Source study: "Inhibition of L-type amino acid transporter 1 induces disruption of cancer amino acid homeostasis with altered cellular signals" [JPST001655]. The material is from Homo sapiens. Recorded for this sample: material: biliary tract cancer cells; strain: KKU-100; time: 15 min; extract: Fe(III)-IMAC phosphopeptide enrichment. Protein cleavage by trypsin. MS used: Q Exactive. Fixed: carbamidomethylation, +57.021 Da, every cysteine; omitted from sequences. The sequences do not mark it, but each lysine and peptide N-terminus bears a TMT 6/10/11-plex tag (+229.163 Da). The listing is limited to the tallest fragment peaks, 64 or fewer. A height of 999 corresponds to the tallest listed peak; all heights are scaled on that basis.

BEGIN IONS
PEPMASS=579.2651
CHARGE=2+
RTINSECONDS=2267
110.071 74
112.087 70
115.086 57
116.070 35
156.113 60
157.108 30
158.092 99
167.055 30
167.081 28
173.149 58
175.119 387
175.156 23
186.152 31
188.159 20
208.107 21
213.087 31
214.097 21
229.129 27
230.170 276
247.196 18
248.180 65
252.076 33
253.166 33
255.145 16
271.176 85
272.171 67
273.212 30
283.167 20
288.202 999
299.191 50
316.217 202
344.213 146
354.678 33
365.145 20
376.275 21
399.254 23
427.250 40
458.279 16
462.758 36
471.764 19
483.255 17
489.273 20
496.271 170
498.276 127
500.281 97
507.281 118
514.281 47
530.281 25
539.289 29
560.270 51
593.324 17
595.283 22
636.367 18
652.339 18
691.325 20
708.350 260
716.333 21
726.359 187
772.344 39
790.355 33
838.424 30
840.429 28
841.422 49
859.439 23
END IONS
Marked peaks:
y1	175.119
y2	288.202
y4	500.281
b1	344.213
y1-H2O	157.108
y1-NH3	158.092
y2-NH3	271.176
y4-NH3	483.255
y6-H3PO4	716.333
b2-CH4SO	427.250
b3-H3PO4	560.270
b5-H3PO4	772.344
a1	316.217
precursor-H3PO4(2+)	530.281
int PD	213.087
Imm-R-NH3	112.087
whole tag	230.170
Leading candidate: NM[Oxidation]S[Phospho]PDLR
Chance of being right: 99%
Elemental formula: C41[13C]4H78N12[15N]O18PS
Precursor error: +0.5 ppm
Intensity explained: 54%
Bonds covered: 4 of 6
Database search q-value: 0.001
Taxon: Homo sapiens
Order not fixed by the main ion series: M2-S3, P4-D5